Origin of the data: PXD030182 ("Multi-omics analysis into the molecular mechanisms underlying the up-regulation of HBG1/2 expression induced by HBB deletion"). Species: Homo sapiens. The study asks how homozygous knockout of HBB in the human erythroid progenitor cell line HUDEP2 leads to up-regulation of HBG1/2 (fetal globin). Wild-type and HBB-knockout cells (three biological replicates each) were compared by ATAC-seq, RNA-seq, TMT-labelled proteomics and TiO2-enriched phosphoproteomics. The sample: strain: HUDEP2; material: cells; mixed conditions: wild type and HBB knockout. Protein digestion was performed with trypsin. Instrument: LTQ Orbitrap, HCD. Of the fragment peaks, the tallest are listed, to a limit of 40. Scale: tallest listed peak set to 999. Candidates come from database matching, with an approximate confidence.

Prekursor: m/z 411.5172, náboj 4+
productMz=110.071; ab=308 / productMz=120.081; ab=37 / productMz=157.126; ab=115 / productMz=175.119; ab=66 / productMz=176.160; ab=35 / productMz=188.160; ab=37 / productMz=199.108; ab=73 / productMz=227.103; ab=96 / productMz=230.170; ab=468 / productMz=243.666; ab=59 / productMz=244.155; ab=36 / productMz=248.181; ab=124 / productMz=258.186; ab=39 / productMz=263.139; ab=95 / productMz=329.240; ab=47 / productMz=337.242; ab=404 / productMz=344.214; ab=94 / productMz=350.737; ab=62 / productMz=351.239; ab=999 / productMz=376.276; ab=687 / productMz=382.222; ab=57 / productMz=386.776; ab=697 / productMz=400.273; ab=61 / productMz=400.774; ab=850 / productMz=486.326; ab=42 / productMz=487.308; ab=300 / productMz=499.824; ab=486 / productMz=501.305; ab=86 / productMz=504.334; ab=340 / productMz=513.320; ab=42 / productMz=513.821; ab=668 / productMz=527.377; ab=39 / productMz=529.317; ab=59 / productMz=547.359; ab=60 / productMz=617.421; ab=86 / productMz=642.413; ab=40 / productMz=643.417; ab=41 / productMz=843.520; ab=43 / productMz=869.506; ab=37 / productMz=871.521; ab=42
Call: [TMT6plex]-NK[TMT6plex]VPELQK[TMT6plex]
Est. probability: 99%
PTMs: a TMT 6/10/11-plex tag on the N-terminus, a TMT 6/10/11-plex tag on K2 and a TMT 6/10/11-plex tag on K8
Mass error: +0.6 ppm
Explained intensity: 60%
Bonds covered: 6 of 7
Protein: Cytochrome c oxidase subunit 7A2-like, mitochondrial (COX7A2L, O14548)
Taxon: Homo sapiens
Neutral mass: 1642.040 Da
Fragment matches: 199.108 = internal-PE-CO, 227.103 = internal-PE, 230.170 = whole tag, 244.155 = y2-NH3^2, 344.214 = b1, 351.239 = b2^2, 376.276 = y1, 400.774 = b3^2, 486.326 = y2-H2O, 487.308 = y2-NH3, 504.334 = y2, 513.821 = b5^2, 617.421 = y3, 843.520 = y5